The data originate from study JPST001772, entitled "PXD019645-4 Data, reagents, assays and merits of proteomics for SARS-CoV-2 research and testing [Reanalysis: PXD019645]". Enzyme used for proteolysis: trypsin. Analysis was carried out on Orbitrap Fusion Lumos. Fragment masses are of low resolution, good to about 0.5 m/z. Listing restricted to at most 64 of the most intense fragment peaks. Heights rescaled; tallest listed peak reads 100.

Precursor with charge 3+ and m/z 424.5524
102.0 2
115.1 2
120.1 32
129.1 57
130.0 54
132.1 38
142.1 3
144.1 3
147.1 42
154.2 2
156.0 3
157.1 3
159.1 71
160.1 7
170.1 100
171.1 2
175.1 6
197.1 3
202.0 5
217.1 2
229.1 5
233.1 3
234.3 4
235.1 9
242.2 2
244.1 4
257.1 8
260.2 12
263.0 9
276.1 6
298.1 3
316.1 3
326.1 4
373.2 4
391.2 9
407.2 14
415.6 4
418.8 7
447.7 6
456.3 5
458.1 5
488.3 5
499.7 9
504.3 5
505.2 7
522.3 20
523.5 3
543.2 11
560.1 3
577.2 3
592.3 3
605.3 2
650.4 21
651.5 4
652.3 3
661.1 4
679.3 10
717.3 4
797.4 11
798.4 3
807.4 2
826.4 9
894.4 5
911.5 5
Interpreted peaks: 120.1 imm F; 129.1 y1-H2O; 147.1 y1; 159.1 imm W; 242.2 y2-H2O; 260.2 y2; 407.2 y3; 456.3 y7^2; 458.1 b4-NH3; 499.7 y8^2; 504.3 y4-H2O; 522.3 y4; 523.5 y4 isotope; 543.2 y9^2; 650.4 y5; 651.5 y5 isotope; 797.4 y6; 798.4 y6 isotope; 911.5 y7
Putative IDs: {"WSSNFKDFLK": 0.99}
Modified residues: none; Chemical formula: C61H86N14O16; Calculated monoisotopic mass: 1270.6346 Da; Precursor mass error: +0.6 ppm; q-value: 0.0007; Precursor neutral mass: 1270.635 Da; Order not fixed by the main ion series: none